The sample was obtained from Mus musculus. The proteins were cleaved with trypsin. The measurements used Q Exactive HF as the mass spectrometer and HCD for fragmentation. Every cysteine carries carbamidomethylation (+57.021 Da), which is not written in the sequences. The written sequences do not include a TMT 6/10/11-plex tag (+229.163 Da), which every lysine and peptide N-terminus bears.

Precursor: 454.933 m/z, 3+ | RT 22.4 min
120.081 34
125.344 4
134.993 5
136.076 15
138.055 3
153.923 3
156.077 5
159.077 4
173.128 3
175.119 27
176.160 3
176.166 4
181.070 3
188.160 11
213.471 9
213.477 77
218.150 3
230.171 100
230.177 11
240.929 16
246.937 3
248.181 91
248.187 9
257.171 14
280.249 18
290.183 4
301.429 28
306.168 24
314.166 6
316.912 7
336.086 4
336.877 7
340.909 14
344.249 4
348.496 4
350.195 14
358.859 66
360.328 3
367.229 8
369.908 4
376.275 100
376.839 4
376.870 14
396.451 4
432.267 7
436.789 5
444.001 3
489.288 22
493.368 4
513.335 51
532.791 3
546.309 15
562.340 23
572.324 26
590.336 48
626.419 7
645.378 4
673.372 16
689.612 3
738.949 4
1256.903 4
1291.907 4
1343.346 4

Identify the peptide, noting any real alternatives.
  TTGTM[Oxidation]IHK [0.99]

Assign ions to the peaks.
230.171 is intact tag; 257.171 is y2 2+; 376.275 is y1; 432.267 is b2; 489.288 is b3; 513.335 is y2; 562.340 is a4; 572.324 is b4-H2O; 590.336 is b4; 626.419 is y3; 673.372 is b5-CH4SO

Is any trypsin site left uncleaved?
Zero.

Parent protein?
Protein mono-ADP-ribosyltransferase PARP4 (Parp4, E9PYK3), residues 1112 to 1119.

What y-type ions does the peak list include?
y1, y2 and y3.